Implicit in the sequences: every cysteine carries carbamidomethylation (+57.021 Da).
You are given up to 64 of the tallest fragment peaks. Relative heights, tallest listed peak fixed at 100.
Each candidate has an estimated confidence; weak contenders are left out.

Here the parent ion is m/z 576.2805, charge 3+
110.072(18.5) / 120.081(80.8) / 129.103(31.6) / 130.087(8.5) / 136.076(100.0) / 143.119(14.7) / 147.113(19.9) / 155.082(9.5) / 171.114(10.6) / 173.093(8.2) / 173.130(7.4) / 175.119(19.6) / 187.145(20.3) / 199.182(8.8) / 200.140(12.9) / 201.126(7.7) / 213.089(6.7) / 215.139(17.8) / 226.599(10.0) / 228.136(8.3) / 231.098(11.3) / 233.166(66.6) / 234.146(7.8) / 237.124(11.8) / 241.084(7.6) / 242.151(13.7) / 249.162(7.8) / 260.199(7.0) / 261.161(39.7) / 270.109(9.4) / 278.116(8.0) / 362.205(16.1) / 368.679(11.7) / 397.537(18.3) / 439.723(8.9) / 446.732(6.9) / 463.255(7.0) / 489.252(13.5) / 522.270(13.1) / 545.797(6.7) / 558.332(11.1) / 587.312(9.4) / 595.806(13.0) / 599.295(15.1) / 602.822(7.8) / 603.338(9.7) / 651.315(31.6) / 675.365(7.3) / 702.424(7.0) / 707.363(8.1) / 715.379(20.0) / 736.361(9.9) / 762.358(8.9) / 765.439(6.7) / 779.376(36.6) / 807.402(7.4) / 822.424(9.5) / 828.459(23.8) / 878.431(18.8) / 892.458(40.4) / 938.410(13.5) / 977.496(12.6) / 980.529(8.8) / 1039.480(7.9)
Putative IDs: {"EETYNIVAAHGYFGR": "almost certain"}
Modified residues: none | Elemental formula: C78H111N21O24 | Calculated mass: 1725.8111 Da | Precursor error: +5.0 ppm | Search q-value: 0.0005 | Source protein: Photosystem II protein D1 (psbA, P83755) | Organism: Arabidopsis thaliana | Precursor neutral mass: 1725.820 Da
Fragment assignments: {"Imm-Y": 136.076, "Imm-F": 120.081, "y1": 175.119, "y8": 878.431, "Imm-H": 110.072, "y5": 599.295, "VAA internal": 242.151, "y9++": 489.252, "y9": 977.496, "y6++": 368.679, "a2": 231.098, "y6": 736.361, "y8++": 439.723, "y11++": 602.822, "b2-H2O": 241.084, "y7": 807.402, "y10++": 545.797}

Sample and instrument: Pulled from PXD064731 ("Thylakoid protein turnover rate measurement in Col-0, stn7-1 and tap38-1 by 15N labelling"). Taxon: Arabidopsis thaliana. Conditions of this sample: strain: Col-0; genotype: wild type; treatment: 15N metabolic labelling. Digestion enzyme: trypsin. Which instrument and fragmentation? Orbitrap Exploris 240 and HCD.